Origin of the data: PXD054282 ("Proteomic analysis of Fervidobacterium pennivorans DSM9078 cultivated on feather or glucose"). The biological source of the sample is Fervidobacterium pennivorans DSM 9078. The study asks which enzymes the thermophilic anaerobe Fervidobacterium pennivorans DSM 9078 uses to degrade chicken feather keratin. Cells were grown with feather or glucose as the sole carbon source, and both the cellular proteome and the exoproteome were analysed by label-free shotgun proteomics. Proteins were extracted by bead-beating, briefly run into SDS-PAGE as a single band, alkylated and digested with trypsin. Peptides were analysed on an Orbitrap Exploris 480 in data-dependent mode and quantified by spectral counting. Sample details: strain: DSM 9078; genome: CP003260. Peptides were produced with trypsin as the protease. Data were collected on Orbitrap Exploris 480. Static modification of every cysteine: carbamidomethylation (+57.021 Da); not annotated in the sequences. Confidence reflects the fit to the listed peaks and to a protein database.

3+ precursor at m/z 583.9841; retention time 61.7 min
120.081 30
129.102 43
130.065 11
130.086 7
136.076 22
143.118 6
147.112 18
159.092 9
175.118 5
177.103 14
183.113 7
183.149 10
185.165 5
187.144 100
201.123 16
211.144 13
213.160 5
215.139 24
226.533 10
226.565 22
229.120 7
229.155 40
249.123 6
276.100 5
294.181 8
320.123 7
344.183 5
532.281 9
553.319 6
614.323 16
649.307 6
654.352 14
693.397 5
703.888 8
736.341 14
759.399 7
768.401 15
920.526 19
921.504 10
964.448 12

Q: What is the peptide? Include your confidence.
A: TIEVSDGKGGIANLTFK (almost certain)

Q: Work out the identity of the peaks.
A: a2 = 187.14; y1-18 = 129.10; imm(F) = 120.08; b2 = 215.14; y9 = 920.53; y1 = 147.11; int(EV-28) = 201.12; y15^2+ = 768.40; y13^2+ = 654.35; y2 = 294.18; y14^2+ = 703.89; int(EV) = 229.12; y15-18^2+ = 759.40; y1-17 = 130.09; int(TF) = 249.12; y11^2+ = 553.32; y6 = 693.40; b3 = 344.18

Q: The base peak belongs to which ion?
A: The peak at m/z 187.144 comes from a2, that is, the first 2 residues (TI), charge 1+, minus CO.

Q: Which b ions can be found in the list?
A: b2 and b3.